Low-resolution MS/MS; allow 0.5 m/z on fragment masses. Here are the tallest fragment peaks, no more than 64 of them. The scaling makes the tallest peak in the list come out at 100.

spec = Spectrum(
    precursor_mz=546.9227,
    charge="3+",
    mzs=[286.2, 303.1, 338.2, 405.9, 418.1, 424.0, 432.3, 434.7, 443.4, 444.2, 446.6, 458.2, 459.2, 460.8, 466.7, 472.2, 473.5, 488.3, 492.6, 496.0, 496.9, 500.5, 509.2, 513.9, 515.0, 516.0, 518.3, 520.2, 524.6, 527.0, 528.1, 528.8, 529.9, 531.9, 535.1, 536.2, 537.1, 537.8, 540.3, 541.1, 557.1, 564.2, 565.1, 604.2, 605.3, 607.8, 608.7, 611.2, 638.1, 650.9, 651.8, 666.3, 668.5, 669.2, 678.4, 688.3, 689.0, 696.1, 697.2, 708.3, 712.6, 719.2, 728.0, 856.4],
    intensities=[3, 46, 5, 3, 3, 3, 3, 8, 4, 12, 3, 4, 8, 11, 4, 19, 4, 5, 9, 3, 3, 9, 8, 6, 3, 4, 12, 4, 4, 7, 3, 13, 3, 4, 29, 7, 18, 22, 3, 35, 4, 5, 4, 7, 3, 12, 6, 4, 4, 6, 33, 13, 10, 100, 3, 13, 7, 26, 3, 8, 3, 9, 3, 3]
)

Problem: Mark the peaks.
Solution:
  303.1 y2 +QR
  604.2 y4 +WD
  719.2 y5 +D
  856.4 y6 +H
  492.6 y7++ +K
  607.8 y9++ +DD
  472.2 y11+++ +LS
  338.2 b3 +(-h2o)-EIL
  540.3 b5 +SD
  460.8 b8++ +DKH
  518.3 b9++ +D
  669.2 b11++ +WD
  541.1 parent-H2O+++
  605.3 y4 iso1

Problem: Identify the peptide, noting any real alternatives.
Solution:
1. (-h2o)-EILSDDKHDWDQR (confidence 99%)

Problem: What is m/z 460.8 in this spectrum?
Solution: That's b8++ at m/z 460.8, in other words the first 8 residues (EILSDDKH), charge 2+.

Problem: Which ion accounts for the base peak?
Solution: Ion: b11++. m/z: 669.2. Corresponds to the first 11 residues (EILSDDKHDWD), charge 2+.

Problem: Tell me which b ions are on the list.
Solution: b3, b5, b8, b9 and b11.